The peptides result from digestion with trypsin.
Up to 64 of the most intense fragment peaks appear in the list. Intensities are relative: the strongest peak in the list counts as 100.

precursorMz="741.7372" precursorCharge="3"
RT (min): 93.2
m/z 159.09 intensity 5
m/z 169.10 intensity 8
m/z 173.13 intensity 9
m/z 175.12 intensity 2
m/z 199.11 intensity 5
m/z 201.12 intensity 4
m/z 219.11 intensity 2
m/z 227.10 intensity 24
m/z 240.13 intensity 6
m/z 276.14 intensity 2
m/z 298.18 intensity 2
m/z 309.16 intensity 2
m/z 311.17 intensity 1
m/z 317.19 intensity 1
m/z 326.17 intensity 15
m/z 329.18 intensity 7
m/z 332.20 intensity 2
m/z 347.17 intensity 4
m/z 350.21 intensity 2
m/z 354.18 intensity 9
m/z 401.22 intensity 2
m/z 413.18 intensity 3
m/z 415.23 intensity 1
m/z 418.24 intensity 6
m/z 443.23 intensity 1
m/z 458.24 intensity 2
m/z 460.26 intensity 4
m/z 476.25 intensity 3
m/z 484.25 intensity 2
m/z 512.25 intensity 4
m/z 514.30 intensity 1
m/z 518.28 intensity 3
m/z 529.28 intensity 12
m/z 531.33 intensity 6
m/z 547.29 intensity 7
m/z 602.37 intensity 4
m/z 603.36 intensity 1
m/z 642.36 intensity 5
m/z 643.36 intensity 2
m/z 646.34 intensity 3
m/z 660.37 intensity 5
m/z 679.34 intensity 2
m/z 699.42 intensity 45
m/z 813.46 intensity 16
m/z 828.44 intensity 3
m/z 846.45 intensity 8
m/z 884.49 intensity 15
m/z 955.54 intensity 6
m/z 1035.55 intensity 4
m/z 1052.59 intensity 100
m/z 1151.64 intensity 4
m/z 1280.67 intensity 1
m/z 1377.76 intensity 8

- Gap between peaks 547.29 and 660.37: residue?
  Gap: 113.08 | Match: leucine or isoleucine (L/I) | Residue mass: 113.08

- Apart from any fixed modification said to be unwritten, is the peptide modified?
  No.

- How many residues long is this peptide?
  21 residues.

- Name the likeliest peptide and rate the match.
  SIQFALWPEVPAANPALTAAR
Chance of being right: 99%
Also possible: none

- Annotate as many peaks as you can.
  - 1052.59: y11
- 699.42: y7
- 227.10: int PE
- 813.46: y8
- 326.17: int PEV
- 884.49: y9
- 529.28: b5-H2O
- 173.13: a2
- 354.18: int PAAN
- 1377.76: y14
- 169.10: int PA
- 846.45: b7
- 547.29: b5
- 329.18: b3
- 955.54: y10
- 531.33: y5
- 240.13: int PAA
- 418.24: y4
- 199.11: int PE-CO
- 660.37: b6
- 642.36: b6-H2O
- 159.09: imm W
- 1151.64: y12
- 201.12: b2
- 460.26: int IQFA
- 1035.55: y11-NH3
- 347.17: int QFA
- 512.25: int WPEV
- 602.37: y6
- 476.25: b4
- 828.44: b7-H2O
- 518.28: y11-NH3++
- 413.18: int WPE
- 401.22: y4-NH3
- 332.20: int FAL
- 458.24: b4-H2O
- 276.14: int QF
- 175.12: y1
- 219.11: int FA
- 643.36: b6-NH3
- 350.21: y7++
- 514.30: y5-NH3
- 311.17: b3-H2O
- 317.19: y3

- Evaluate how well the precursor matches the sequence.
  Compared with the calculated m/z (741.7355), the error amounts to +2.2 ppm.

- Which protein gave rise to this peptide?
  leucine--tRNA ligase (SMACR_08166, A0A8S8ZKG9), residues 925 to 945.

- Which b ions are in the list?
  b2, b3, b4, b5, b6 and b7.

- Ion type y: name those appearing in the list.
  y1, y3, y4, y5, y6, y7, y8, y9, y10, y11, y12 and y14.